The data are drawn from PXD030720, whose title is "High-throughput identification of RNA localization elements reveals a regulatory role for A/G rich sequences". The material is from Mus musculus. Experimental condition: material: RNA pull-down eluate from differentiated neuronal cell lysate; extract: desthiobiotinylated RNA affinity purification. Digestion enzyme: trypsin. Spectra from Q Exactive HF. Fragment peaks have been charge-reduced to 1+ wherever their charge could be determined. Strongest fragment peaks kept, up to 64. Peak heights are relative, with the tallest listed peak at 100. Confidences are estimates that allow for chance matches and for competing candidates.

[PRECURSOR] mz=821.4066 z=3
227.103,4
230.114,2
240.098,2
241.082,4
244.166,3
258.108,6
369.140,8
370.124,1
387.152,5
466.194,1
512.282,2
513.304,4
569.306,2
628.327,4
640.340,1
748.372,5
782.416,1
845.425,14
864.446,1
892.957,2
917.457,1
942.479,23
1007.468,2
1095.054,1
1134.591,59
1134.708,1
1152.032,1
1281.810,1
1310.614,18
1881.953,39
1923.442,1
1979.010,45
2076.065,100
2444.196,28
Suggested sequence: QEEPPPGPQRPDPPASAAAGPGNPK
Match probability: 0.99
PTMs: none
Molecular formula: C106H164N32O36
Theoretical neutral mass: 2461.1986 Da
Precursor mass error: -0.3 ppm
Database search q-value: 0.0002
Precursor neutral mass: 2461.198 Da
Residues the ladder does not order: Q1-E2, P8-D12, P13-S16, P21-N23, P24-K25
Fragment assignments:
ion	m/z
y2	244.166
y5	512.282
y6	569.306
y7	640.340
y9	782.416
y13	1134.591
y18^2+	864.446
y19^2+	892.957
y20	1881.953
y21	1979.010
y22	2076.065
b2	258.108
b3	387.152
b2-H2O	240.098
b2-NH3	241.082
b3-H2O	369.140
b3-NH3	370.124
b4-H2O	466.194
b12-H2O	1310.614
a2	230.114
internal EP	227.103